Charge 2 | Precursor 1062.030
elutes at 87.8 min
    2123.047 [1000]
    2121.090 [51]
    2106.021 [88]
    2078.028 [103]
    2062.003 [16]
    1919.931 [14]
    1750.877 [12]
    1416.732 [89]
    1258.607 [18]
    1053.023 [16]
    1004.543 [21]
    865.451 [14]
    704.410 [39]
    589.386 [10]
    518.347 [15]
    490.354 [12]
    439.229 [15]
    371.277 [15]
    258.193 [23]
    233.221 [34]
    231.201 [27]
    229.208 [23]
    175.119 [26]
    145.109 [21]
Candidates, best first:
1. (itraq4)-LNQTIEQVTQAYETYR and a sodium ion in place of a proton (+21.982 Da), position not fixed by the fragments [0.40]
2. none of these [0.60]
Precursor neutral mass: 2122.045 Da
Ions assigned: [(145.11, "tag ion"), (175.12, "y1"), (258.19, "b1"), (439.23, "y3"), (865.45, "b6"), (1053.02, "p-H2O++"), (1258.61, "y10"), (2123.05, "p")]

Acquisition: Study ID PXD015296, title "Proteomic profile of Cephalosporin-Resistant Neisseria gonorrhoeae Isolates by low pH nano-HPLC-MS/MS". Sample from Neisseria gonorrhoeae. Sample conditions: material: cells; medium: GC agar; time: 20 h growth; extract: whole-cell lysate, tryptic peptides; itraq channels: reference strain ATCC 49226 (114) and three cephalosporin-resistant clinical isolates (115, 116, 117). The protease here was trypsin. Data were collected on Q Exactive.